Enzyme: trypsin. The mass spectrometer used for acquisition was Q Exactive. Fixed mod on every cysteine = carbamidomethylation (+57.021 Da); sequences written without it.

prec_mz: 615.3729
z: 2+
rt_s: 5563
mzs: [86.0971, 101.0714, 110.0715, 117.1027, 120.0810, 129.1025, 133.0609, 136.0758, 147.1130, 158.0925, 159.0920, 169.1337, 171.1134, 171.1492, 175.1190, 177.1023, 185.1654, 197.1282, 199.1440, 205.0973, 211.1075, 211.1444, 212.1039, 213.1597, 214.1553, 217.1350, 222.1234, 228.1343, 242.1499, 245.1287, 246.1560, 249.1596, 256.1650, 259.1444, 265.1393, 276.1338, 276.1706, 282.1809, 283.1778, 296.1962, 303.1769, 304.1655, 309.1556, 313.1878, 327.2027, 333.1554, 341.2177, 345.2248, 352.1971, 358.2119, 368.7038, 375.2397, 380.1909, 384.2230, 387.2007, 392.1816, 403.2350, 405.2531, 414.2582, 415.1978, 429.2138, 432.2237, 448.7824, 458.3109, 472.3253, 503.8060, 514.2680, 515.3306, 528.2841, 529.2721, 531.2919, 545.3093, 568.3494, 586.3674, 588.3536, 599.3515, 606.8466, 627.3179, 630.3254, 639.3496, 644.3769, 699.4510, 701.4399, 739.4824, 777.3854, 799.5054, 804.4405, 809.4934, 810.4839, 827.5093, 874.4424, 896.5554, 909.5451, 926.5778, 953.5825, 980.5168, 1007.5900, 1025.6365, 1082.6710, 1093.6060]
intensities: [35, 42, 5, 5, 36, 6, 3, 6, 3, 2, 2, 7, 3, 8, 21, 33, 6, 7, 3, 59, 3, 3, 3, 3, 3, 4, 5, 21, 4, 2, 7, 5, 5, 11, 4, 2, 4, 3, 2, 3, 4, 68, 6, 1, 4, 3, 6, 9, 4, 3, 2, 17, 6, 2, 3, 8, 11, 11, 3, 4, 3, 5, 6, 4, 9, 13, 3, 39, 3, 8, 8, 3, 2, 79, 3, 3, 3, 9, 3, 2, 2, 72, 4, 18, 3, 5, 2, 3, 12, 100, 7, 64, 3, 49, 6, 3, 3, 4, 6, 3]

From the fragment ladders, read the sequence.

With m/z 615.3729 and charge 2+, the precursor has a neutral mass of 1228.731 Da.

The y ions, taken from the C-terminus, build up from water plus a proton (19.018):
y1 175.1190: +156.1012 = R
y2 246.1560: +71.0370 = A
y3 345.2248: +99.0688 = V
y4 458.3109: +113.0861 = L/I
y5 515.3306: +57.0197 = G
y6 586.3674: +71.0368 = A
y7 699.4510: +113.0836 = L/I
y8 827.5093: +128.0583 = Q
y9 926.5778: +99.0685 = V
y ion 1082.6710: +156.0932 = tentatively R, or G + V, order unknown
MH+ minus the last y ion: 147.07 = F

b-ion series, N-terminus onward, starting at 1.007 (a proton):
b2 205.0973: +204.0900 = tentatively F + G, order unknown
b3 304.1655: +99.0682 = V
b4 403.2350: +99.0695 = V
b5 531.2919: +128.0569 = Q
b6 644.3769: +113.0850 = L/I

Between the cleavages of b 205.0973 and y 1082.6710, by the precursor mass: 57.02 = G

It matches FGVVQIAGLVAR, which is 1228.729 Da by calculation. Note that the steps do not separate L from I.

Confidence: confident
Peak assignments: 86.0971 Imm-L/I; 101.0714 Imm-Q; 120.0810 Imm-F; 158.0925 y1-NH3; 171.1134 int(GL); 171.1492 int(VV-CO); 175.1190 y1; 177.1023 a2; 185.1654 int(LV-CO); 199.1440 int(VV); 205.0973 b2; 213.1597 int(LV); 214.1553 int(QI-CO); 228.1343 int(VQ); 242.1499 int(QI); 246.1560 y2; 256.1650 int(GVV); 276.1706 a3; 304.1655 b3; 313.1878 int(QIA); 327.2027 int(VVQ); 341.2177 int(VQI); 345.2248 y3; 375.2397 a4; 384.2230 int(GVVQ); 403.2350 b4; 414.2582 y8 2+; 458.3109 y4; 514.2680 b5-NH3; 515.3306 y5; 531.2919 b5; 586.3674 y6; 644.3769 b6; 699.4510 y7; 810.4839 y8-NH3; 827.5093 y8; 909.5451 y9-NH3; 926.5778 y9; 1082.6710 y11
Probably co-isolated: GFQPVLDAIIR/2 at m/z 614.86, with 333.1554 b3; 472.3253 y4; 799.5054 y7; 896.5554 y8